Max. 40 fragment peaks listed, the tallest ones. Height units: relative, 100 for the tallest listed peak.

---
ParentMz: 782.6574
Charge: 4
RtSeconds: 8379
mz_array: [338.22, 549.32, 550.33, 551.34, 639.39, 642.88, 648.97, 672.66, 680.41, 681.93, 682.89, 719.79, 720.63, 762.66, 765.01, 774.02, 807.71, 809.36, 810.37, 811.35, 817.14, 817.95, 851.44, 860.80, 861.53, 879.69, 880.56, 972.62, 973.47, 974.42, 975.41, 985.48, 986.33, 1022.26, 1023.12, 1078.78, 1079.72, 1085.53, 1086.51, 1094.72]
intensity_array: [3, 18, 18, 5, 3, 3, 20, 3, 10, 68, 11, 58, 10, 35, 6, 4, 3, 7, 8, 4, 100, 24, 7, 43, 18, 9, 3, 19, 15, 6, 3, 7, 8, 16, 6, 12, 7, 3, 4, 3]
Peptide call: [+229.1629]-LNELHSLHVLEGWWVLYEMPNYR
Certainty: secure, 99%
Mods: a TMT 6/10/11-plex tag on the N-terminus
Molecular formula: C144[13C]4H216N35[15N]O37S
Error: +1.7 ppm
Share of listed intensity explained: 65%
Bonds covered: 10 of 22
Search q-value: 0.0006
Source protein: Crystallin, gamma A (CRYGA, A0A452DIQ3)
Observed mass: 3126.600 Da
Annotated peaks: 338.22 is y2+, 549.32 is y4+, 680.41 is y5+, 809.36 is y6+, 1085.53 is y8+, 807.71 is y12++, 765.01 is y18+++, 879.69 is b13++, 648.97 is b14+++, 1022.26 is b15++, 681.93 is b15+++, 1078.78 is b16++, 719.79 is b16+++, 817.14 is b18+++, 860.80 is b19+++, 972.62 is y7+ or b14++

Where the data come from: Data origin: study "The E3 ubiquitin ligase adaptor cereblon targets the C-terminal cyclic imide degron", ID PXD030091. Organisms in this study: Homo sapiens and Bos taurus. Conditions of this sample: material: eye lens; extract: tryptic peptides, high-pH reversed-phase fraction; fraction: 4. Protein cleavage by trypsin. Spectra were acquired by CID fragmentation; the instrument was Orbitrap Fusion Lumos. MS2 resolution: low (0.5 m/z tolerance).